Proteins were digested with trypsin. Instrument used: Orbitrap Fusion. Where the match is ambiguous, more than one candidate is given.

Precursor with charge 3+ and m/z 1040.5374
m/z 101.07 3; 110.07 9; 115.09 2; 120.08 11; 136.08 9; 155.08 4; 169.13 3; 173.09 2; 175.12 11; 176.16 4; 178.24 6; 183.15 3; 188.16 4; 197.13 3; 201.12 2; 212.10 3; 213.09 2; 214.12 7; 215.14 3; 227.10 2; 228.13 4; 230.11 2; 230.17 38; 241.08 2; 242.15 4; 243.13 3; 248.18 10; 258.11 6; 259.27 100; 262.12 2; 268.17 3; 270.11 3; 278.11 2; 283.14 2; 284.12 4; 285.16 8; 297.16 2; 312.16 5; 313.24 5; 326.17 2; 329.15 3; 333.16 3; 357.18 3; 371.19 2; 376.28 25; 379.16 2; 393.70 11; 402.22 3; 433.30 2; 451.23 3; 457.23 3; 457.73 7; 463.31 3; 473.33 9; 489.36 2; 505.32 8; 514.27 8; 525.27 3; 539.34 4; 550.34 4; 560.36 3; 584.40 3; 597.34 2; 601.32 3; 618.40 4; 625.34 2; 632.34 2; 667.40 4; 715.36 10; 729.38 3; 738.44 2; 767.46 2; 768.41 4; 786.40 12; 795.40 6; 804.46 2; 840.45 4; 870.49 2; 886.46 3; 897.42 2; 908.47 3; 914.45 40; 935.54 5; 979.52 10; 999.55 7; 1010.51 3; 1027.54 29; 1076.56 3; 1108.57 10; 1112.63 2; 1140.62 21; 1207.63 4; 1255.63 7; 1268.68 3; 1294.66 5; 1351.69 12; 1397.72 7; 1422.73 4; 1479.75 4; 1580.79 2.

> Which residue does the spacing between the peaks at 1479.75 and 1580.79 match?
The distance between the peaks is 101.04, which fits the residue mass of threonine (T), 101.05.

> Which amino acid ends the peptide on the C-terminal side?
Arginine, R.

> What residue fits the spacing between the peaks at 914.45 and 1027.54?
The gap equals 113.09 and corresponds to leucine or isoleucine (L/I), which has a residue mass of 113.08.

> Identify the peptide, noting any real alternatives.
(tmt)-NQENAQLIQEAATGAGSVEAIYNTLER
Est. probability: 0.90

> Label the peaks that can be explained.
175.12 [y1] | 632.34 [y5] | 795.40 [y6] | 979.52 [y8] | 1108.57 [y9] | 1207.63 [y10] | 1294.66 [y11] | 1351.69 [y12] | 1422.73 [y13] | 1479.75 [y14] | 1580.79 [y15] | 601.32 [b3] | 715.36 [b4] | 786.40 [b5] | 914.45 [b6] | 1027.54 [b7] | 1140.62 [b8] | 1268.68 [b9] | 1397.72 [b10] | 897.42 [b6-NH3] | 1010.51 [b7-NH3] | 886.46 [a6] | 999.55 [a7] | 1112.63 [a8] | 212.10 [internal ATG-H2O] | 230.11 [internal ATG] | 329.15 [internal QEA] | 371.19 [internal IQE] | 379.16 [internal YNT] | 101.07 [imm Q] | 136.08 [imm Y] | 230.17 [cleaved tag]

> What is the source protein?
2-isopropylmalate synthase (leuA, P94565), residues 413 to 439.

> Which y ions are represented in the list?
y1, y5, y6, y8, y9, y10, y11, y12, y13, y14 and y15.

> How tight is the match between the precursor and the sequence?
The calculated m/z is 1040.5317, so the error is +5.4 ppm.

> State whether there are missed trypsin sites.
Zero missed sites.